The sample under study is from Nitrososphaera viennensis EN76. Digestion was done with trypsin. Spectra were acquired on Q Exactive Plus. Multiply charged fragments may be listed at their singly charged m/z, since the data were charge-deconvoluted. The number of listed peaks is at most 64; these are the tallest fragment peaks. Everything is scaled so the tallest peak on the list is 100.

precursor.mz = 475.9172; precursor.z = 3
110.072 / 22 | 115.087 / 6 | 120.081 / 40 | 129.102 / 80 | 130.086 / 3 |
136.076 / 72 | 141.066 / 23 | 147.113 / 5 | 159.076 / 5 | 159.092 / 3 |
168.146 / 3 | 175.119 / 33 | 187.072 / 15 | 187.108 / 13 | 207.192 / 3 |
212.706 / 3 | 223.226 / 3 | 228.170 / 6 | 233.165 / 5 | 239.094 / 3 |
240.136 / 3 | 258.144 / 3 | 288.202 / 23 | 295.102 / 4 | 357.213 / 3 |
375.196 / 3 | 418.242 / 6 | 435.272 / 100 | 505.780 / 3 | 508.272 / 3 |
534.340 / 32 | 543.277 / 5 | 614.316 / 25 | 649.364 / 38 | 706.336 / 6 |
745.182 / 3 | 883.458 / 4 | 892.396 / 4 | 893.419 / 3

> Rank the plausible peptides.
ADVKEAYDVFLR
P(correct): 99%

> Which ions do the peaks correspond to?
  435.27 y3+
  136.08 Y immonium
  120.08 F immonium
  649.36 y5+
  175.12 y1+
  534.34 y4+
  614.32 b6+
  288.20 y2+
  187.07 b2+
  418.24 y3-NH3+
  228.17 int VK
  543.28 b5+
  159.08 a2+
  883.46 y7+
  892.40 b8+
  258.14 a3+
  357.21 int VKE